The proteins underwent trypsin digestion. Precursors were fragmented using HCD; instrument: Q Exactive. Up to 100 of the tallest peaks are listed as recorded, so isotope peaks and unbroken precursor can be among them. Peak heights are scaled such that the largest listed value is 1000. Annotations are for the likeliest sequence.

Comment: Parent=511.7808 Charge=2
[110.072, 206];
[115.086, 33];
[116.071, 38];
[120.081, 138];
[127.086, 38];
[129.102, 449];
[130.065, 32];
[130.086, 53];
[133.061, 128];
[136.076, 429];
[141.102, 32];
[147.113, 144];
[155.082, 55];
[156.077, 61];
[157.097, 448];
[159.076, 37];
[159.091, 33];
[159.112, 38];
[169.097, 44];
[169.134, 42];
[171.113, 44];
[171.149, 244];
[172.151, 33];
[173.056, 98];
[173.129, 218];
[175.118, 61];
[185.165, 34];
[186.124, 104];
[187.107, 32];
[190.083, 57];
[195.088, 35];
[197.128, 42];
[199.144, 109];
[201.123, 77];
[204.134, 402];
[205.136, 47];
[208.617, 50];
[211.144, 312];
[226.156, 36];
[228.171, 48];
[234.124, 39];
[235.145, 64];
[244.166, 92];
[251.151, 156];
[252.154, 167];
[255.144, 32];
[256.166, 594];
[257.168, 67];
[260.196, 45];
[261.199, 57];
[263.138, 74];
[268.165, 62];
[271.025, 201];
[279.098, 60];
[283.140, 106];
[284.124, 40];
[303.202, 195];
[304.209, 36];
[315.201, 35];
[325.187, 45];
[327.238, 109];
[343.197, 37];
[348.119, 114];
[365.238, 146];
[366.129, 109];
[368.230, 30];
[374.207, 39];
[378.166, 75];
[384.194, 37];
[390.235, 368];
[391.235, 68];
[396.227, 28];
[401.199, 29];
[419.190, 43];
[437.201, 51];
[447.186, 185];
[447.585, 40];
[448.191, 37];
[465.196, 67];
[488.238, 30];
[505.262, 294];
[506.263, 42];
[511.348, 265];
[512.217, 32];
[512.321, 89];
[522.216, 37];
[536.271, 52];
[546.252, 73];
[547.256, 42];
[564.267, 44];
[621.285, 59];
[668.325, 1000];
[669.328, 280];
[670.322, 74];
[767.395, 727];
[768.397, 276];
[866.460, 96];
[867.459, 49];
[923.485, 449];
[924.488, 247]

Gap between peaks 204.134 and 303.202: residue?
A difference of 99.068 is observed; it matches valine (V), residue mass 99.068.

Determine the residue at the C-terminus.
Lysine (K).

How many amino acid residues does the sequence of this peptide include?
A total of 10 residues.

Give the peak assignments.
y1 147.113
y2 204.134
y3 303.202
y4 390.235
y5 505.262
y6 668.325
y7 767.395
y8 866.460
y9 923.485
b2 157.097
b3 256.166
y1-NH3 130.086
y2-H2O 186.124
y2-NH3 187.107
y5-NH3 488.238
a2 129.102
a3 228.171
internal VV-CO 171.149
internal VV 199.144
internal VY-CO 235.145
internal VY 263.138
internal YD 279.098
internal YDS-H2O 348.119
internal YDS 366.129
internal VYD 378.166
internal VYDS 465.196
imm(Y) 136.076
internal VV-CO M+1 172.151
y2 M+1 205.136
b3 M+1 257.168
y3 M+1 304.209
y4 M+1 391.235
y5 M+1 506.263
y6 M+1 669.328
y7 M+1 768.397
y8 M+1 867.459
y9 M+1 924.488

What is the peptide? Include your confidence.
VGVVYDSVGK
ID confidence: almost certain, 99%

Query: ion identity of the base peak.
m/z 668.325 is labelled y6, which refers to the last 6 residues (YDSVGK), charge 1+.

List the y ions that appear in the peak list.
y1, y2, y3, y4, y5, y6, y7, y8 and y9.